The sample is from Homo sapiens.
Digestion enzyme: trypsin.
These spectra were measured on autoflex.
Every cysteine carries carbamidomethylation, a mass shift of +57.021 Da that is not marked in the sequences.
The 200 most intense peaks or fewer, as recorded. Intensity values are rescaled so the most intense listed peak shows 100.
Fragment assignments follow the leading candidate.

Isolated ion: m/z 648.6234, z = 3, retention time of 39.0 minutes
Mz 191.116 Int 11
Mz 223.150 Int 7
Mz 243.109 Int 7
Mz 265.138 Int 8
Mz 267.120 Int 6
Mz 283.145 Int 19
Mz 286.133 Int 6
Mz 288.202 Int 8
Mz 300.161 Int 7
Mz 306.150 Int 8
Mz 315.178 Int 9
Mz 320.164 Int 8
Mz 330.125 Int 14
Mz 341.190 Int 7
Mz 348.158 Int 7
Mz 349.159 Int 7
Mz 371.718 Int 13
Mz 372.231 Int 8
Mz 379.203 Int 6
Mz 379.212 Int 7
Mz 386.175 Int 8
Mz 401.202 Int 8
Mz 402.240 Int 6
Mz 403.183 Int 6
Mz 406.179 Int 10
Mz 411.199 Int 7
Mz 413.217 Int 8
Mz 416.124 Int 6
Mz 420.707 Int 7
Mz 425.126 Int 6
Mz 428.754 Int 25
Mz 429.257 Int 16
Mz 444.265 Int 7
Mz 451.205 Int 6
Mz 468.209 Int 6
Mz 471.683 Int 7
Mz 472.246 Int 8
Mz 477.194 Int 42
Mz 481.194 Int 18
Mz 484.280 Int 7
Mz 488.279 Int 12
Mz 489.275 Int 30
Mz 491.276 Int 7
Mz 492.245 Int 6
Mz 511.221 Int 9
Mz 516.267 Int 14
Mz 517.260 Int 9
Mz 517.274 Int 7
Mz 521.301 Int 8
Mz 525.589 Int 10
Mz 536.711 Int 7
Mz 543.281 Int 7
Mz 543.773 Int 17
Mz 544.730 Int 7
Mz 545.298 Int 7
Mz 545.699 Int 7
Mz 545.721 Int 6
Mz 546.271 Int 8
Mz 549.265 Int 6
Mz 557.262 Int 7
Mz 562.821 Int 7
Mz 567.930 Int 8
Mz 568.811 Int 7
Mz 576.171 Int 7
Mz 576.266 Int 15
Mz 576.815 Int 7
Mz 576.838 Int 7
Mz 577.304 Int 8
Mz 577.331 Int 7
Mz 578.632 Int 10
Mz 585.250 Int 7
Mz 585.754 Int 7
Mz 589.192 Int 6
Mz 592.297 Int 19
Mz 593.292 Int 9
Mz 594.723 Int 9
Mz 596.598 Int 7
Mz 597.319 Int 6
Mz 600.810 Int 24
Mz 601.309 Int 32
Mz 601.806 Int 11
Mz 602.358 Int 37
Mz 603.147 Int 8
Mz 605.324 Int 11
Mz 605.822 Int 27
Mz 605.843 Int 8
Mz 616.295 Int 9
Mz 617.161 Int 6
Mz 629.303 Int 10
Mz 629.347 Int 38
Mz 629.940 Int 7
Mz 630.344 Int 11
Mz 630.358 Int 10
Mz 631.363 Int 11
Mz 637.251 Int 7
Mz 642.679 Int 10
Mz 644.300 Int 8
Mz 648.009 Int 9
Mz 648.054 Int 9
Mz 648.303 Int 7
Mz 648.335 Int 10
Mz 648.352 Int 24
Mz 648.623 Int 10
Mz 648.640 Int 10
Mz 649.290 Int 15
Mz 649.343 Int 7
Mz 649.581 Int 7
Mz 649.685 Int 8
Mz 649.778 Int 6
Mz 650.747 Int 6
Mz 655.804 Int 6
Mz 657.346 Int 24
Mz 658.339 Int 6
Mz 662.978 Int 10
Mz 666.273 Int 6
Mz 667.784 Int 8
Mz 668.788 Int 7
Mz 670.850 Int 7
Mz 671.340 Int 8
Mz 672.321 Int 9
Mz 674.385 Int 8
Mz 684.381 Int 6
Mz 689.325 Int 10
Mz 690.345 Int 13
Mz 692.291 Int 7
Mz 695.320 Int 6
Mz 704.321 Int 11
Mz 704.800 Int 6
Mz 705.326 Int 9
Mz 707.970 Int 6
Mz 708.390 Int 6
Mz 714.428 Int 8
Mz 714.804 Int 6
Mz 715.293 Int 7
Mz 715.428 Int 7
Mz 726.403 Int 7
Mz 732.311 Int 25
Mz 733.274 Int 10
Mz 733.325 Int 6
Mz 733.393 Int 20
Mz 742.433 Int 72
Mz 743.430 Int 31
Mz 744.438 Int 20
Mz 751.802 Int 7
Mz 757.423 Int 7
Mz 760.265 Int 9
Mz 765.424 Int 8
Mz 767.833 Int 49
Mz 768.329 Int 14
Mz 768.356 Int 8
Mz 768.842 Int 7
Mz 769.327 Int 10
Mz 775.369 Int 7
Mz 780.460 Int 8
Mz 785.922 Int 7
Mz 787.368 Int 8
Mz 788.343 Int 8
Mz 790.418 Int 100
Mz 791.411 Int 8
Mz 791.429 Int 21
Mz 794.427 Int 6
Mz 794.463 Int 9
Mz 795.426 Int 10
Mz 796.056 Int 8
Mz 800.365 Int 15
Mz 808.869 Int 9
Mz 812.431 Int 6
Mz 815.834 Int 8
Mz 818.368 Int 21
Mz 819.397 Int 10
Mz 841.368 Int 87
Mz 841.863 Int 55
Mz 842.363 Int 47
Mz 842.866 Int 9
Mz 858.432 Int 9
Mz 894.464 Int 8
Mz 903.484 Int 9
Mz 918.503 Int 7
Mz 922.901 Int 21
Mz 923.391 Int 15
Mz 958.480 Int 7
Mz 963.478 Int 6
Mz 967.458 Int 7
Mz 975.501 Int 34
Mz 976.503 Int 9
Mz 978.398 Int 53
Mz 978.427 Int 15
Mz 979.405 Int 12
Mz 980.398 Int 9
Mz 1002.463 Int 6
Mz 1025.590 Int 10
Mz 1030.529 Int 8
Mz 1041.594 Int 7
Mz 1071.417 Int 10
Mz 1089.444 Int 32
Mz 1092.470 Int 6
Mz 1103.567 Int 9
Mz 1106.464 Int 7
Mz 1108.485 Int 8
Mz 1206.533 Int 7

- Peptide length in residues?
  Residues: 16.

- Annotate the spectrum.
  m/z 841.368: y14++
m/z 841.863: y14++ iso1
m/z 978.398: y8+
m/z 767.833: y13++
m/z 842.363: y14++ iso2
m/z 477.194: int. FAEE
m/z 1089.444: y9-NH3+
m/z 732.311: y12++
m/z 818.368: y7+
m/z 922.901: y15++
m/z 481.194: y8-NH3++
m/z 800.365: y7-H2O+
m/z 330.125: int. AEE
m/z 768.329: y13++ iso1
m/z 979.405: y8+ iso1
m/z 648.623: precursor+++
m/z 689.325: y6+
m/z 672.321: y6-NH3+
m/z 842.866: y14++ iso3
m/z 1108.485: b9-H2O+
m/z 667.784: y11++
m/z 544.730: y9-H2O++
m/z 1106.464: y9+

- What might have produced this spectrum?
  VYFAEEVQCEGNSFHK
Assignment confidence: secure, 99%